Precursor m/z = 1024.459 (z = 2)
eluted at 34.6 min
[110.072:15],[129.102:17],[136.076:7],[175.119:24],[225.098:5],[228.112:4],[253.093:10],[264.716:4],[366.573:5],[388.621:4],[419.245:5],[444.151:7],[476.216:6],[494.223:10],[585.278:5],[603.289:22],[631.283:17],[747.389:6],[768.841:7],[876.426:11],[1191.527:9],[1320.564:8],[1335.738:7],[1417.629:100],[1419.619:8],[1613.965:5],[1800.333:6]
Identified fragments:
  175.119 y_1+
  419.245 y_3+
  747.389 y_6+
  876.426 y_7+
  1191.527 y_10+
  1320.564 y_11+
  1417.629 y_12+
  494.223 b_4+
  631.283 b_5+
  768.841 y_13-H2O++
  476.216 b_4-H2O+
  603.289 a_5+
  225.098 internal-DH-CO
  253.093 internal-DH
  110.072 immonium H
  136.076 immonium Y
Suggested sequence: YSKDHPEAEDEAQEMLR
Match probability: 99%
Also possible: none close
PTMs: none; Formula: C85H130N24O33S; Theoretical neutral mass: 2046.8953 Da; Intensity explained: 79%; Cleavages seen: 8 of 16; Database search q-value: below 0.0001; Source protein: Arginine--tRNA ligase (argS, A0AA87TEW0); Observed mass: 2046.903 Da

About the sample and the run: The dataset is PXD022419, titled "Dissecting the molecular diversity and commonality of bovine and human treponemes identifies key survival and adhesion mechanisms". Sample conditions: material: cell pellet. The peptides result from digestion with trypsin. The peptides were measured on Q Exactive.